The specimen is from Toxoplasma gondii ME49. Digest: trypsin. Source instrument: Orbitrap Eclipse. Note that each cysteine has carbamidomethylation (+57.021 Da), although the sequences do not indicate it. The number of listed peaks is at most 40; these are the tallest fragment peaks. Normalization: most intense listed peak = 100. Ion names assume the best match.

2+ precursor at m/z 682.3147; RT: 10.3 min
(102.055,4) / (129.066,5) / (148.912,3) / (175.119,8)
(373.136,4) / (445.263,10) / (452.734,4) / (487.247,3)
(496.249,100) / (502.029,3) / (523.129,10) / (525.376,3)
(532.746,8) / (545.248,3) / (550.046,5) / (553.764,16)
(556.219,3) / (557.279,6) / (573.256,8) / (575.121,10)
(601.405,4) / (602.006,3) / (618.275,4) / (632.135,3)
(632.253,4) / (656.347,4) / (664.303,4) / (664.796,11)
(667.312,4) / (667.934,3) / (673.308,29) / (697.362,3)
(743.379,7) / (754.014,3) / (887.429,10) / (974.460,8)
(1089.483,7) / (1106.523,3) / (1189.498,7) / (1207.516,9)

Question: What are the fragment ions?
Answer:
102.055,imm(E)
129.066,b_2
175.119,y_1
373.136,b_4
445.263,y_3
452.734,y_8^2
487.247,y_9-H2O^2
496.249,y_9^2
545.248,y_10-NH3^2
553.764,y_10^2
557.279,y_4-NH3
656.347,y_5-NH3
673.308,precursor-H2O^2
743.379,y_6-NH3
887.429,y_8-NH3
974.460,y_9-NH3
1089.483,y_10-NH3
1106.523,y_10
1189.498,b_12

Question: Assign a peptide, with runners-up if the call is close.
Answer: GAEDSGSSVENRR - 0.99

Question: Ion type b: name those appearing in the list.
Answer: b2, b4 and b12.